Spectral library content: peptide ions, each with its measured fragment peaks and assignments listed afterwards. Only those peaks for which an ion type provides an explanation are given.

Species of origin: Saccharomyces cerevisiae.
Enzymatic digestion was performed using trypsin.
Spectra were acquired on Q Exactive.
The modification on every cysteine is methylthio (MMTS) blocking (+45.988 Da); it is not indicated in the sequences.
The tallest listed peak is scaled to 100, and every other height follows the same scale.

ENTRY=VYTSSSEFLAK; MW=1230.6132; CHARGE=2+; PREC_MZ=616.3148
#mass/charge | I | Ion
120.080 | 9.1 | immonium F
136.075 | 100.0 | immonium Y
218.148 | 10.1 | y2
235.144 | 81.5 | a2
263.140 | 27.2 | b2
331.234 | 9.3 | y3
478.303 | 11.9 | y4
557.776 | 15.0 | y10-H2O++
694.375 | 10.2 | y6
781.412 | 24.1 | y7
868.443 | 42.3 | y8
969.488 | 91.7 | y9
1114.537 | 8.5 | y10-H2O
1132.549 | 15.1 | y10
Confidence in the match: confident